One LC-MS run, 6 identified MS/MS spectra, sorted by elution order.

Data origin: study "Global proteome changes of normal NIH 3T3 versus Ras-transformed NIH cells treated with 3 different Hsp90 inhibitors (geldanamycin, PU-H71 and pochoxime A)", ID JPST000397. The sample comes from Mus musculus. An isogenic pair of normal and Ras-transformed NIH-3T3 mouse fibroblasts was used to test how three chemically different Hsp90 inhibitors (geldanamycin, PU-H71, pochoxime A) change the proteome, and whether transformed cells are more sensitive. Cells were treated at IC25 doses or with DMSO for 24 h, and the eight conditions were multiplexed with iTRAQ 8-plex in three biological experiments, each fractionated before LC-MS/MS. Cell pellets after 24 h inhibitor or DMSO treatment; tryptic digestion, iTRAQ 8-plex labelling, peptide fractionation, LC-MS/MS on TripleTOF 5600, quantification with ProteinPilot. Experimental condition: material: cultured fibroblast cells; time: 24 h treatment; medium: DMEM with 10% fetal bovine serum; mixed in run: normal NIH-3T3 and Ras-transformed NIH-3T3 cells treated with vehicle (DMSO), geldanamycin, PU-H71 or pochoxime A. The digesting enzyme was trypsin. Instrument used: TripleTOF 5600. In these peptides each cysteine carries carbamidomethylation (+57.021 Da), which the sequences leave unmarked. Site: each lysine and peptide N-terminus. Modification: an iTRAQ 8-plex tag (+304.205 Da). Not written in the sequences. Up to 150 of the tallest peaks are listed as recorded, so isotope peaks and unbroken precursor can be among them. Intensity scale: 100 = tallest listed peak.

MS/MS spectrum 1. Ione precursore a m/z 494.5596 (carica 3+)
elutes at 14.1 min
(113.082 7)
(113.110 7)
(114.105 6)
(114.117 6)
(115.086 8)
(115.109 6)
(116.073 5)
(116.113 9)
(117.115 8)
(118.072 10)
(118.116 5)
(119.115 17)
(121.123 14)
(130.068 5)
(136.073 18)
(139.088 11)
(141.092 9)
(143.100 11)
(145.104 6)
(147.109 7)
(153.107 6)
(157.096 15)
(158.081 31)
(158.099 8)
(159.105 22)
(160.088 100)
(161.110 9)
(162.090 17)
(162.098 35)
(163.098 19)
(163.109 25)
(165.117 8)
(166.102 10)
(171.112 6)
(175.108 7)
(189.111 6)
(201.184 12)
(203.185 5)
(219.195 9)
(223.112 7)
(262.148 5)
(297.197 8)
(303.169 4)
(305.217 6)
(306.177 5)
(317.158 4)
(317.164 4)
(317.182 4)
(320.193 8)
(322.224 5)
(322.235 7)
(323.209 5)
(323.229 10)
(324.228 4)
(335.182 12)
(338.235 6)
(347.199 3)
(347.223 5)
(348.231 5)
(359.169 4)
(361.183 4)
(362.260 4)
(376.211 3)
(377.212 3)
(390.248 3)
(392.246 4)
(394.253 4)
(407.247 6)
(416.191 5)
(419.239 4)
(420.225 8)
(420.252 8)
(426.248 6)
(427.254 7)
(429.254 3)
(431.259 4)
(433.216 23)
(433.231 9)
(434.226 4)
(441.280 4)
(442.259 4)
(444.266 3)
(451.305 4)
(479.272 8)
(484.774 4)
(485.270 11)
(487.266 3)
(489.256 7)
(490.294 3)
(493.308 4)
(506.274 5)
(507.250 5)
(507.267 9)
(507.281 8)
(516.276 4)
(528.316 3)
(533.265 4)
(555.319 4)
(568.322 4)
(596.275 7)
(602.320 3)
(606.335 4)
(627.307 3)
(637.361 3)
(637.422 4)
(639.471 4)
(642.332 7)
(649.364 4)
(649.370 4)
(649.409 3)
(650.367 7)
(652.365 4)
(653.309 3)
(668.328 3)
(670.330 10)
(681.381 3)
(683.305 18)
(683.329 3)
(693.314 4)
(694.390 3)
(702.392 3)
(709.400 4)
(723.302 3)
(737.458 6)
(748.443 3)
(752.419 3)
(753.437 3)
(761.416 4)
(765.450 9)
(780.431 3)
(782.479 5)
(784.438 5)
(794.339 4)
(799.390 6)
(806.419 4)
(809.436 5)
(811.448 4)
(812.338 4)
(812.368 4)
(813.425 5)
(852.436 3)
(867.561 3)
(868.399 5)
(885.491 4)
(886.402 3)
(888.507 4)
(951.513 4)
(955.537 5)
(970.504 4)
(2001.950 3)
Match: DSYESYGNSR (confidence 0.90)
Elemental formula: C55[13C]7H92N17[15N]O24
Observed mass: 1480.657 Da
Fragment annotation:
113.11	reporter
114.11	reporter
114.12	reporter
115.11	reporter
116.11	reporter
117.12	reporter
118.12	reporter
119.12	reporter
136.07	imm(Y)
262.15	y2
359.17	y3-NH3
392.25	a1
416.19	y4-NH3
433.22	y4
479.27	a2
489.26	b2-H2O
507.27	b2
596.28	y5
642.33	a3
670.33	b3
683.31	y6
794.34	y7-H2O
799.39	b4
812.34	y7
868.40	b5-H2O
886.40	b5

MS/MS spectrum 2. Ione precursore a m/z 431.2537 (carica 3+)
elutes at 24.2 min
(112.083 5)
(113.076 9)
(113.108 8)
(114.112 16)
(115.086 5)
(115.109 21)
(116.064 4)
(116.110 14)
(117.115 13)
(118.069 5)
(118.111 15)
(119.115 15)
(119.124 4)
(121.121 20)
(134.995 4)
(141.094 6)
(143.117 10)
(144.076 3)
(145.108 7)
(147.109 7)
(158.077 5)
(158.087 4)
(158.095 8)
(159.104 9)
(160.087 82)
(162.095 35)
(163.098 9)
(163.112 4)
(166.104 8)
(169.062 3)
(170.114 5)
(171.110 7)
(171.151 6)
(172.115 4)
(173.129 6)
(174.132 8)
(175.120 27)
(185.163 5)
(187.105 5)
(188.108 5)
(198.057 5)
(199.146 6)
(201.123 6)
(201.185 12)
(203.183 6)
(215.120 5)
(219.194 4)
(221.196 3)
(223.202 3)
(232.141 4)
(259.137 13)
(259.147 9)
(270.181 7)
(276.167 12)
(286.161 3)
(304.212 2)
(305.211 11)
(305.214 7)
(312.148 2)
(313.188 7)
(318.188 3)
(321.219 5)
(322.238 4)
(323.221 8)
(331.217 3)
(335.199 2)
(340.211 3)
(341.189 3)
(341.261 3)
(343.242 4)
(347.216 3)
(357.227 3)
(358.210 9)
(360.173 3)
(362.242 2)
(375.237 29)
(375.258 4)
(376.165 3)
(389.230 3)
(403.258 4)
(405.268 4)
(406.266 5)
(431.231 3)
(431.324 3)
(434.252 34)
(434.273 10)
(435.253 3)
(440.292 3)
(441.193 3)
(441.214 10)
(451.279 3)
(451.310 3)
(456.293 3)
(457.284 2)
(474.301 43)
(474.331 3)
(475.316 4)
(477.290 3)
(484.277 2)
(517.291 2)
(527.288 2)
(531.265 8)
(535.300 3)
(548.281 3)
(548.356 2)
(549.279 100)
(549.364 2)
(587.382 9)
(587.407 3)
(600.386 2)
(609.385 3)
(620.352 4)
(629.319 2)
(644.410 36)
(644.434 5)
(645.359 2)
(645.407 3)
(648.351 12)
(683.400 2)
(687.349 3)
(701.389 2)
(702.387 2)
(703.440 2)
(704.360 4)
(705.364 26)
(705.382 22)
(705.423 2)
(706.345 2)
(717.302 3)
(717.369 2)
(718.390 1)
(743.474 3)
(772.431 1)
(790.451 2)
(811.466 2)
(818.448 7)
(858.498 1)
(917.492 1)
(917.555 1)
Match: EDVGLVVTR (confidence 0.99)
Elemental formula: C49[13C]7H98N15[15N]O18
Species: Mus musculus
Observed mass: 1290.739 Da
Fragment annotation:
113.11	reporter
114.11	reporter
115.11	reporter
116.11	reporter
117.12	reporter
118.11	reporter
119.12	reporter
121.12	reporter
143.12	internal GL-CO
158.10	y1-NH3
171.11	internal GL
173.13	internal VT-CO
175.12	y1
201.12	internal VT
259.14	y2-NH3
270.18	internal VGL
276.17	y2
305.21	intact tag
357.23	y3-H2O
358.21	y3-NH3
375.24	y3
406.27	a1
434.25	b1
435.25	b1 M+1
456.29	y4-H2O
457.28	y4-NH3
474.30	y4
531.27	b2-H2O
549.28	b2
587.38	y5
620.35	a3
644.41	y6
645.41	y6 M+1
648.35	b3
687.35	b4-H2O
705.36	b4
743.47	y7
818.45	b5
858.50	y8

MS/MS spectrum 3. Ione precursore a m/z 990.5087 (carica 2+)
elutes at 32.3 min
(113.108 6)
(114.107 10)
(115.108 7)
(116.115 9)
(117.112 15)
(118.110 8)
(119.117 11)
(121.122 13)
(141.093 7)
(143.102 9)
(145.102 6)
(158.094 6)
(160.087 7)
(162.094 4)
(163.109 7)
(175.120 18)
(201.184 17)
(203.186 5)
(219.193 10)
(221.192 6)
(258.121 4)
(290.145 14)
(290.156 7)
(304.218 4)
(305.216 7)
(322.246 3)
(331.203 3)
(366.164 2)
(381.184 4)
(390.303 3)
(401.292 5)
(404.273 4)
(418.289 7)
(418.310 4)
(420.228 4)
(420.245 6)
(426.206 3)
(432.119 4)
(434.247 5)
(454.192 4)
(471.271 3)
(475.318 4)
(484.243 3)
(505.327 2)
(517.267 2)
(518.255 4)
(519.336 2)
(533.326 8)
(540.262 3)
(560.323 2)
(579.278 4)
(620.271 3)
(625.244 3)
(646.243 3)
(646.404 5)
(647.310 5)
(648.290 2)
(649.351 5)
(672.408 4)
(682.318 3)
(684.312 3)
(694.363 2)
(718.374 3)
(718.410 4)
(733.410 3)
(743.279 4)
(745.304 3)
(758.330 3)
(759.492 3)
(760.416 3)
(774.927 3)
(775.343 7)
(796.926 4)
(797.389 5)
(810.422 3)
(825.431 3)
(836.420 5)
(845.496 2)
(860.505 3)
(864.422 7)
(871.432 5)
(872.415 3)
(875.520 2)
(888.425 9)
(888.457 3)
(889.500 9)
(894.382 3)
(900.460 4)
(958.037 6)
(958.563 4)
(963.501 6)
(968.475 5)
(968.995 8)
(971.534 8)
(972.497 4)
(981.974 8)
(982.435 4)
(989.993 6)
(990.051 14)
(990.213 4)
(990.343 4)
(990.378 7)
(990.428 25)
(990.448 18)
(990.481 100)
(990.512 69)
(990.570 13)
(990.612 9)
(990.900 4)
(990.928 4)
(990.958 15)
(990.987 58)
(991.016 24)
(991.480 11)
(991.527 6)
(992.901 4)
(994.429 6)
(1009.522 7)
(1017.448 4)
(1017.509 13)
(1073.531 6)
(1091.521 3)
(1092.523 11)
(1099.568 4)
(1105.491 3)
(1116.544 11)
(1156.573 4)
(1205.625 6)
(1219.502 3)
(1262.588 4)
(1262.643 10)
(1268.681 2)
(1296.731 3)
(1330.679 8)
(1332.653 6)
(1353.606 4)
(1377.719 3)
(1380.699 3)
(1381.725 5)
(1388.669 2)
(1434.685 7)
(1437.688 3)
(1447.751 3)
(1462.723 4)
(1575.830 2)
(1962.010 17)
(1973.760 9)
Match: IGAGDYQPTEQDILR (confidence 0.90)
Elemental formula: C79[13C]7H138N23[15N]O29
Species: Mus musculus
Observed mass: 1979.003 Da
Fragment annotation:
113.11	reporter
114.11	reporter
115.11	reporter
116.12	reporter
117.11	reporter
118.11	reporter
119.12	reporter
121.12	reporter
158.09	y1-NH3
175.12	y1
305.22	intact tag
390.30	a1
401.29	y3
418.29	b1
475.32	b2
718.41	b5
971.53	y8
1009.52	b7
1099.57	y9
1262.64	y10
1434.69	y12

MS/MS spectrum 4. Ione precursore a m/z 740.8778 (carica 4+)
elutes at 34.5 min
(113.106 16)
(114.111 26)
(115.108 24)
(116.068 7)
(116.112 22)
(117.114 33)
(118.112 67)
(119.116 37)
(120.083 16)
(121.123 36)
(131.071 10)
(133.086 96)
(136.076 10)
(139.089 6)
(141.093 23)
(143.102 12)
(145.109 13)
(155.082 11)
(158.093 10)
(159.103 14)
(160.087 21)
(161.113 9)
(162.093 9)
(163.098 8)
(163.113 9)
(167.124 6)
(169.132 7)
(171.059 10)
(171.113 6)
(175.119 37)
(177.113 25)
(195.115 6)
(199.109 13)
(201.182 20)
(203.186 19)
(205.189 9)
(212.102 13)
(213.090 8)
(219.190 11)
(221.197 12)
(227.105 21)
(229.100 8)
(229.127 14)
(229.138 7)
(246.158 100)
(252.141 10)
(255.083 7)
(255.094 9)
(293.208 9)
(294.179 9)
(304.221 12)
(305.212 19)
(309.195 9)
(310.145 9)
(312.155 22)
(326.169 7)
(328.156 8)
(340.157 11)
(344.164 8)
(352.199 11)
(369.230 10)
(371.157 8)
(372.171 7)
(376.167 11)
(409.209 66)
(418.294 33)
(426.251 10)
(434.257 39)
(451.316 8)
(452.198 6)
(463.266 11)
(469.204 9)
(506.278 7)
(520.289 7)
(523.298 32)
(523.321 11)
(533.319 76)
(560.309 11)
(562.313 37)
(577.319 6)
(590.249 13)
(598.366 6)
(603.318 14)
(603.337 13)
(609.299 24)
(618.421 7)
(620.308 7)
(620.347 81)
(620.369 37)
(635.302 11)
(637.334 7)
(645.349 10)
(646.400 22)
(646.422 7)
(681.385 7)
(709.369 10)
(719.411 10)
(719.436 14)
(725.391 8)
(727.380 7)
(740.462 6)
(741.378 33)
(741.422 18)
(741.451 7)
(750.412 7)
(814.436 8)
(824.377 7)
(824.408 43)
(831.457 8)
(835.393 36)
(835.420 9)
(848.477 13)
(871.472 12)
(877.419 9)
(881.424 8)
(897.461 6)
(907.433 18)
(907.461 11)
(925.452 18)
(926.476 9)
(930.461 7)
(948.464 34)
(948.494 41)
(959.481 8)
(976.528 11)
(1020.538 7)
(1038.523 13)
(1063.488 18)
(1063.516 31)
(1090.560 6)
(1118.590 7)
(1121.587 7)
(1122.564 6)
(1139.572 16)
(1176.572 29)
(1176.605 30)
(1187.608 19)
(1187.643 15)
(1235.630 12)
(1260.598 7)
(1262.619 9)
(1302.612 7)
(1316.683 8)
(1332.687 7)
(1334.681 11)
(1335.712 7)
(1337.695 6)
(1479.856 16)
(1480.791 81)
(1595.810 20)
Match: EQFDTLTPEPPVDPNQEVPPGPPR (confidence 0.99)
Elemental formula: C125[13C]7H202N33[15N]O43
Species: Mus musculus
Observed mass: 2959.482 Da
Fragment annotation:
113.11	reporter
114.11	reporter
115.11	reporter
116.11	reporter
117.11	reporter
118.11	reporter
119.12	reporter
121.12	reporter
158.09	y1-NH3
175.12	y1
294.18	internal PPV
305.21	intact tag
312.16	internal PVD
326.17	internal EVP
352.20	y3-NH3
369.23	y3
409.21	internal PPVD
426.25	y4
434.26	b1
469.20	internal PNQE
506.28	y5-NH3
523.30	y5
562.31	b2
603.32	y6-NH3
620.35	y6
635.30	internal PEPPVD
681.39	a3
709.37	b3
719.41	y7
824.41	b4
848.48	y8
897.46	a5
907.43	b5-H2O
925.45	b5
959.48	y9-NH3
976.53	y9
1020.54	b6-H2O
1038.52	b6
1090.56	y10
1121.59	b7-H2O
1122.56	b7-NH3
1139.57	b7
1187.61	y11
1595.81	y15

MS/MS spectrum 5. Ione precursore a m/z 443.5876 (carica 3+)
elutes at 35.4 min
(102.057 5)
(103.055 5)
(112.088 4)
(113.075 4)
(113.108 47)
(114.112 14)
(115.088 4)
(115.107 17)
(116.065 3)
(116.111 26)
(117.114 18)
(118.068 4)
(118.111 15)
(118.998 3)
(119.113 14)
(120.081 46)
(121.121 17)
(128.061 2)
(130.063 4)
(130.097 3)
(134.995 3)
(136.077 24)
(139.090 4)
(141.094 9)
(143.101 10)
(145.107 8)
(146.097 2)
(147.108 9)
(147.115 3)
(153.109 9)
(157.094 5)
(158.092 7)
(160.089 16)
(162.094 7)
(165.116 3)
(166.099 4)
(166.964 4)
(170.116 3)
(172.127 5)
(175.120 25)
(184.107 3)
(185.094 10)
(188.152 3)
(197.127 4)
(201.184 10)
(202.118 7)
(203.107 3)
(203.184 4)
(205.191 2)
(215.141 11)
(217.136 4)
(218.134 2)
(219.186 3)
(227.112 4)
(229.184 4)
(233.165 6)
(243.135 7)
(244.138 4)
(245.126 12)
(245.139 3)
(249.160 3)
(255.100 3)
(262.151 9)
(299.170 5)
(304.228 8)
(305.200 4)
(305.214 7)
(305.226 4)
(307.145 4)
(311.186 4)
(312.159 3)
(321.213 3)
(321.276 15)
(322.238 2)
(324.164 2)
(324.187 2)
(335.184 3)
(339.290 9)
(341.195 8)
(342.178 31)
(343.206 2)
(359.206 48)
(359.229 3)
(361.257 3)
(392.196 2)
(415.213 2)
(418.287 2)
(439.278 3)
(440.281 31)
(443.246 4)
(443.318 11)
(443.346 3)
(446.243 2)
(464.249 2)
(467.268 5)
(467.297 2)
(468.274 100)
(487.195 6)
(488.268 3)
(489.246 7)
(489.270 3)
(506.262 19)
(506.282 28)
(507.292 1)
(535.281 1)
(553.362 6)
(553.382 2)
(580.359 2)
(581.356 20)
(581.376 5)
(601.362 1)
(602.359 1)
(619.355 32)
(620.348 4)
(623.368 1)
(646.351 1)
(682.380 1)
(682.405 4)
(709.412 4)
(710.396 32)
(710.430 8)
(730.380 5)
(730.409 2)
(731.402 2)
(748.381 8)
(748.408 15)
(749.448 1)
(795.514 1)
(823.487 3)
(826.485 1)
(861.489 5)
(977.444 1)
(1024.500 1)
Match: YIEIFPSR (confidence 0.99)
Elemental formula: C56[13C]7H97N14[15N]O16
Species: Mus musculus
Observed mass: 1327.741 Da
Fragment annotation:
102.06	imm(E)
112.09	imm(R-NH3)
113.11	reporter
114.11	reporter
115.11	reporter
116.11	reporter
117.11	reporter
118.11	reporter
119.11	reporter
121.12	reporter
136.08	imm(Y)
158.09	y1-NH3
175.12	y1
185.09	internal PS
215.14	internal IE-CO
243.14	internal IE
245.13	y2-NH3
262.15	y2
305.21	intact tag
341.20	y3-H2O
342.18	y3-NH3
359.21	y3
440.28	a1
468.27	b1
488.27	y4-H2O
489.25	y4-NH3
506.28	y4
553.36	a2
581.36	b2
619.36	y5
682.41	a3
710.40	b3
730.38	y6-H2O
748.41	y6
823.49	b4
861.49	y7

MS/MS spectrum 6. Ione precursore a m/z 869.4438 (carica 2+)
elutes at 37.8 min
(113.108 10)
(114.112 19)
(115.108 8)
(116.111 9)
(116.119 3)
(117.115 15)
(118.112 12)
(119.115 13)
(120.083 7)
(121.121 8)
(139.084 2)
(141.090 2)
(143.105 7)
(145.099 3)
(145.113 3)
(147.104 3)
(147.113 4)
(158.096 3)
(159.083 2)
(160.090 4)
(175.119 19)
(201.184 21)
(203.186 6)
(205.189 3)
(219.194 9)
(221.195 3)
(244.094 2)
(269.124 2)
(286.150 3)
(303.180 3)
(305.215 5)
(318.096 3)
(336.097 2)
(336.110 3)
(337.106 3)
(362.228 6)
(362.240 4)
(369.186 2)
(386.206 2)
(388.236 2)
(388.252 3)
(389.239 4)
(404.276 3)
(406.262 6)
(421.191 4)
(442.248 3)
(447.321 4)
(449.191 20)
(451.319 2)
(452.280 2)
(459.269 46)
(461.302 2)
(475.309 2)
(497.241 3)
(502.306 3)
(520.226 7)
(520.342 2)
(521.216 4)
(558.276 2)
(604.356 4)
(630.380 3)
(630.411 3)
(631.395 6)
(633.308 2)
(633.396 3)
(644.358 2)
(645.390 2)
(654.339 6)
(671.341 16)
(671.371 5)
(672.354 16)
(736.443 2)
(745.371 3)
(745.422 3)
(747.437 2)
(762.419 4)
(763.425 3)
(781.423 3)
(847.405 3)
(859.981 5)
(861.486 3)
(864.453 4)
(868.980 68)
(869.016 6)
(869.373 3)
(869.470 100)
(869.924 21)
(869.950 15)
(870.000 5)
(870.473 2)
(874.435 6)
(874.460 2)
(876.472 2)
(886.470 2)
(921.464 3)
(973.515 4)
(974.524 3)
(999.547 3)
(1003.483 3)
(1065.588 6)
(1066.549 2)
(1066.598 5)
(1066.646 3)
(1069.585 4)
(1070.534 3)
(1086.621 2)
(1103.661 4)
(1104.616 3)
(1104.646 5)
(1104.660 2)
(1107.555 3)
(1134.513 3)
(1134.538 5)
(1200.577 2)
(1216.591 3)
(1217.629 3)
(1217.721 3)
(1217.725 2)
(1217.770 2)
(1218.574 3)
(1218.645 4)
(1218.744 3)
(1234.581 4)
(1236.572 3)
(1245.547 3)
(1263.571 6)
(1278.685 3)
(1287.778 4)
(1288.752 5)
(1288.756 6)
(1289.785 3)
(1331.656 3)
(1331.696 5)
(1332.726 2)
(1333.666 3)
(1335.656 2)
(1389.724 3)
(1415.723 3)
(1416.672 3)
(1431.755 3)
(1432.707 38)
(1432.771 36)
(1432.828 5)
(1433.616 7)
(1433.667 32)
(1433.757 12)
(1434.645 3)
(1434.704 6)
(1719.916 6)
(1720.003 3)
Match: GLEMEGWEVVER (confidence 0.90)
Elemental formula: C69[13C]7H120N19[15N]O24S
Species: Mus musculus
Observed mass: 1736.873 Da
Fragment annotation:
113.11	reporter
114.11	reporter
115.11	reporter
116.11	reporter
116.12	reporter
117.12	reporter
118.11	reporter
119.12	reporter
121.12	reporter
175.12	y1
286.15	y2-H2O
305.22	intact tag
362.24	b1
386.21	y3-NH3
447.32	a2
475.31	b2
502.31	y4
604.36	b3
864.45	b5
874.44	y7
921.46	b6
1003.48	y8
1107.56	b7
1134.51	y9
1218.57	b8-H2O
1236.57	b8
1245.55	y10-H2O
1263.57	y10
1335.66	b9
1434.70	b10